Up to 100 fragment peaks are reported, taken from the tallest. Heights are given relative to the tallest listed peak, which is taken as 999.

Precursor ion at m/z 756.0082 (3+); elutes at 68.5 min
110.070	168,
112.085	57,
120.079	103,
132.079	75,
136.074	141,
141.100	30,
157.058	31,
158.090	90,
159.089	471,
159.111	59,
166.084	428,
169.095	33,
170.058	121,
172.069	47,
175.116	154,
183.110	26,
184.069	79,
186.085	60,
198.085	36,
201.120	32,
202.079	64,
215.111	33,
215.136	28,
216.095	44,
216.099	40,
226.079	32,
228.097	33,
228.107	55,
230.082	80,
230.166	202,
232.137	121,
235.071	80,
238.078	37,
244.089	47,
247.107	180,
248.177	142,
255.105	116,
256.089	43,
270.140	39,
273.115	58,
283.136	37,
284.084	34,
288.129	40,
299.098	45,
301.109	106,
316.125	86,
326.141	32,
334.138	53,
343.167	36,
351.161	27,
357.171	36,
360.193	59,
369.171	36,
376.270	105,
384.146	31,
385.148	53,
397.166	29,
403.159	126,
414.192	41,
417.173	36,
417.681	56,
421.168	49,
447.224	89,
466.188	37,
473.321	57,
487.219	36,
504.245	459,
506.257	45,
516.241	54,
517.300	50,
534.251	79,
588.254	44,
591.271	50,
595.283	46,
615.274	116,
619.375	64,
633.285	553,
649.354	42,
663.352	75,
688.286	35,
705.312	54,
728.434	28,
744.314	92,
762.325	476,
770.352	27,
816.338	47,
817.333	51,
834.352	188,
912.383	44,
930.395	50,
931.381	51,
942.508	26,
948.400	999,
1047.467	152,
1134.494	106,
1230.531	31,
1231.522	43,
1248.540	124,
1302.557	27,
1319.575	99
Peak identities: 175.116 = y1; 232.137 = y2; 360.193 = y3; 447.224 = y4; 504.245 = y5; 633.285 = y6; 762.325 = y7; 948.400 = y8; 1047.467 = y9; 1134.494 = y10; 1248.540 = y11; 1319.575 = y12; 247.107 = b2; 334.138 = b3; 421.168 = b4; 534.251 = b5; 591.271 = b6; 705.312 = b7; 834.352 = b8; 158.090 = y1-17; 215.111 = y2-17; 343.167 = y3-17; 487.219 = y5-17; 615.274 = y6-18; 744.314 = y7-18; 930.395 = y8-18; 931.381 = y8-17; 466.188 = y8-17(2+); 1230.531 = y11-18; 1231.522 = y11-17; 1302.557 = y12-17; 183.110 = b2-64; 270.140 = b3-64; 316.125 = b3-18; 357.171 = b4-64; 403.159 = b4-18; 516.241 = b5-18; 688.286 = b7-17; 770.352 = b8-64; 816.338 = b8-18; 817.333 = b8-17; 506.257 = a5; 172.069 = internal GN; 184.069 = internal NS-18; 186.085 = internal AN; 198.085 = internal SQ-18; 201.120 = internal SI; 202.079 = internal NS; 216.095 = internal SQ; 226.079 = internal NE-18; 235.071 = internal M(ox)S; 244.089 = internal NE; 255.105 = internal ANS-18; 273.115 = internal ANS; 301.109 = internal GNE; 414.192 = internal IGNE; 112.085 = imm. R-17; 159.089 = imm. W
Peptide matches: {"VM(ox)SSIGNELANSVWEEGSQGR": "99%"}
Modifications: oxidation on M2; Precursor error: -13.4 ppm; Intensity explained: 70%; Bonds covered: 19 of 20; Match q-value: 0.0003; Protein: Arf-GAP with GTPase, ANK repeat and PH domain-containing protein 1 (Agap1, Q8BXK8); Neutral mass: 2265.003 Da

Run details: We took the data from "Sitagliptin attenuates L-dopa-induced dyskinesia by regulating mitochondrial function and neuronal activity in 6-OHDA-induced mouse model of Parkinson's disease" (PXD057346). The origin of the sample is Mus musculus. The sample: run type: fraction series; material: striatum; mixed conditions: vehicle + L-dopa and sitagliptin + L-dopa; fraction: fraction 07. The enzyme used for digestion was trypsin. The instrument was Orbitrap Exploris 240, and the fragmentation method was HCD.